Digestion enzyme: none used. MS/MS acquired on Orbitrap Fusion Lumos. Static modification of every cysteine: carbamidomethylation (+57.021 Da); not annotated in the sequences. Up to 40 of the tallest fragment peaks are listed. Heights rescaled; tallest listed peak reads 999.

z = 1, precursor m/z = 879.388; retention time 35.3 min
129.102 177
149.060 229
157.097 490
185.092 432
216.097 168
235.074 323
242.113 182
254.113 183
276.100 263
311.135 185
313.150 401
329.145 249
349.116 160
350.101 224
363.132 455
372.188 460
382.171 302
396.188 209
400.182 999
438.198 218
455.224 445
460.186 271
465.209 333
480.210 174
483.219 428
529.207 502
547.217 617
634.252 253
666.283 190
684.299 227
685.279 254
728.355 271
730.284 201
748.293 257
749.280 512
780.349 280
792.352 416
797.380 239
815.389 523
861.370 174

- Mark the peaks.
  157.097: a2, 185.092: b2, 216.097: int SGA, 235.074: int M[Oxidation]S, 242.113: int PSG, 276.100: int GAM[Oxidation], 311.135: b4-18, 313.150: int PSGA, 329.145: b4, 349.116: int M[Oxidation]SN, 363.132: int SGAM[Oxidation], 372.188: a5, 382.171: b5-18, 400.182: b5, 460.186: int PSGAM[Oxidation], 480.210: y4, 483.219: b6-64, 529.207: b6-18, 547.217: b6, 634.252: b7, 728.355: y8-64, 730.284: b8-18, 748.293: b8, 792.352: y8, 815.389: prec-64, 861.370: prec-18

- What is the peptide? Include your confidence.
  - SPSGAM[Oxidation]SNL 0.99

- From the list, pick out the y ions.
  y4 and y8.

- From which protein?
  AT-rich interactive domain-containing protein 1B (ARID1B, Q8NFD5), residues 1383 to 1391.

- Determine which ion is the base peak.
  Peak m/z 400.182 -> b5: the first 5 residues (SPSGA), charge 1+.

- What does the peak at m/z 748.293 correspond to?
  The m/z 748.293 peak is b8, meaning the first 8 residues (SPSGAMSN), charge 1+.